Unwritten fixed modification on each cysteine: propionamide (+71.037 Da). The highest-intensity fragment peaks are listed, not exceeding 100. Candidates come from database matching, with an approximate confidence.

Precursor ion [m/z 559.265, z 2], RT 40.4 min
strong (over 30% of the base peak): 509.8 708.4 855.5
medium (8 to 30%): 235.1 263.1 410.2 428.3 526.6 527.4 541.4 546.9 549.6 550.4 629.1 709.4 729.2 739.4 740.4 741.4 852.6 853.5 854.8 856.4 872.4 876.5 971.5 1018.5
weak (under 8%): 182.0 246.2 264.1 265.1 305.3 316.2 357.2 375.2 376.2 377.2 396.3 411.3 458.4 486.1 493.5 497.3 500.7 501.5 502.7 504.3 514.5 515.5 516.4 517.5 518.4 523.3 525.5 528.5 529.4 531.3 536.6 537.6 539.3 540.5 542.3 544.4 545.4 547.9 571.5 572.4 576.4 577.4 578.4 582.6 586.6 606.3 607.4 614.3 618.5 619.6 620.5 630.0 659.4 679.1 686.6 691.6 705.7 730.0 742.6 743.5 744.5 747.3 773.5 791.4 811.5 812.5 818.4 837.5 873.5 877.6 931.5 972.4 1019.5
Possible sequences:
#1 VYM[Oxidation]FGEEVK | secure, 99%
Elemental formula: C51H76N10O16S
Monoisotopic mass: 1116.5161 Da
Explained intensity: 49%
Bond coverage: 7 of 8
Protein's organism: Clostridioides difficile
Measured neutral mass: 1116.515 Da
Annotation:
a2: 235.1
y2: 246.2
b2: 263.1
y3-H2O: 357.2
y3: 375.2
b3: 410.2
b3 iso1: 411.3
y7 2+: 428.3
y4: 504.3
y8 2+: 509.8
b4-H2O: 539.3
prec-H2O 2+: 550.4
b5: 614.3
y6: 708.4
y6 iso1: 709.4
b6: 743.5
b6 iso1: 744.5
y7: 855.5
y7 iso1: 856.4
b7: 872.4
b7 iso1: 873.5
b8: 971.5
b8 iso1: 972.4
y8: 1018.5
y8 iso1: 1019.5

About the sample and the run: Sample species: Clostridioides difficile 630. The study establishes 15N metabolic labeling for relative protein quantification in Clostridioides difficile 630Δerm. Cytosolic proteomes of cells grown in complex medium (BHI) and two minimal media (CDMM, CDCM), harvested in late exponential and early stationary phase in biological triplicates, were spiked with a 15N-labelled heavy standard and compared with label-free quantification (NSAF, LFQ). Recorded for this sample: strain: 630Δerm; material: cells; extract: cytosolic protein fraction; medium: brain heart infusion (BHI) complex medium; time: late exponential phase; internal standard: 15N-labelled cells grown on 15N-CDCM. Digestion was done with trypsin. MS/MS on LTQ Orbitrap Velos, fragmentation by CID. Fragments were measured at unit resolution, so match them within 0.5 m/z.